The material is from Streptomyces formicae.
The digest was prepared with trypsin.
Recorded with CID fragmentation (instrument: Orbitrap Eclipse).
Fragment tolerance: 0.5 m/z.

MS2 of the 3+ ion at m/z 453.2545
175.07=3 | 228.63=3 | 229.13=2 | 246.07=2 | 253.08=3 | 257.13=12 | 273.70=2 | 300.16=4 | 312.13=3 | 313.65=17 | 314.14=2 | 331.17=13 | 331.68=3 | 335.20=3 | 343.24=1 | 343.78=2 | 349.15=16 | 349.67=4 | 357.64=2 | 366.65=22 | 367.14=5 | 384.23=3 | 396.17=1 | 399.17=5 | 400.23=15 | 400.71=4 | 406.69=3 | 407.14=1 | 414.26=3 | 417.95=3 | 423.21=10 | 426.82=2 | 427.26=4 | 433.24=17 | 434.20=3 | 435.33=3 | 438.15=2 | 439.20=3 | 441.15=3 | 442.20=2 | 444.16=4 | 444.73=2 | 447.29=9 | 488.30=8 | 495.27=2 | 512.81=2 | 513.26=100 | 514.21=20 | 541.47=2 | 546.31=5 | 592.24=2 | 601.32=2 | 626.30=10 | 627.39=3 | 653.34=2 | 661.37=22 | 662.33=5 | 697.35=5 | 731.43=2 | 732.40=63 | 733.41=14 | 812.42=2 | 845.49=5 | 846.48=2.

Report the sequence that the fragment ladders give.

At charge 3+, a precursor m/z of 453.2545 gives a neutral mass of 1356.742 Da.

Here is the y series, read from the C-terminus and starting from water plus a proton (19.018):
y1 175.07: +156.05 = R
y2 312.13: +137.06 = H
y3 399.17: +87.04 = S
y(n) 513.26: +114.09 = maybe N, or G + G
y(n) 626.30: +113.04 = L/I
y(n) 697.35: +71.05 = A
y(n) 812.42: +115.07 = D
MH+ minus the last y ion: 545.33 = possibly L/I + Q, after taking off the terminal +304.21

Series: b; read from: N-terminus; start: a proton (1.007):
b1 433.24: +432.23 = Q with the terminal +304.21
b2 546.31: +113.07 = L/I
b3 661.37: +115.06 = D
b4 732.40: +71.03 = A
b5 845.49: +113.09 = L/I

Result: (tmtpro)-QLDAL<gap 114.09>SHR, incomplete where a mass is shown. Leu and Ile weigh the same, so both are written L.

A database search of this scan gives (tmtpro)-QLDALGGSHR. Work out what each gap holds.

Gap 114.09 -> GG (114.043)
The peptide's calculated mass is 1356.743 Da.

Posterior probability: 0.99
Fragment assignments:
m/z 175.07: y1
m/z 228.63: y4(2+)
m/z 257.13: y5(2+)
m/z 312.13: y2
m/z 313.65: y6(2+)
m/z 331.17: b3(2+)
m/z 349.15: y7(2+)
m/z 366.65: b4(2+)
m/z 399.17: y3
m/z 406.69: y8(2+)
m/z 423.21: b5(2+)
m/z 433.24: b1
m/z 434.20: b1 M+1
m/z 438.15: y4-H2O
m/z 439.20: y4-NH3
m/z 447.29: p-H2O(3+)
m/z 513.26: y5
m/z 514.21: y5 M+1
m/z 546.31: b2
m/z 626.30: y6
m/z 627.39: y6 M+1
m/z 661.37: b3
m/z 662.33: b3 M+1
m/z 697.35: y7
m/z 732.40: b4
m/z 733.41: b4 M+1
m/z 812.42: y8
m/z 845.49: b5
m/z 846.48: b5 M+1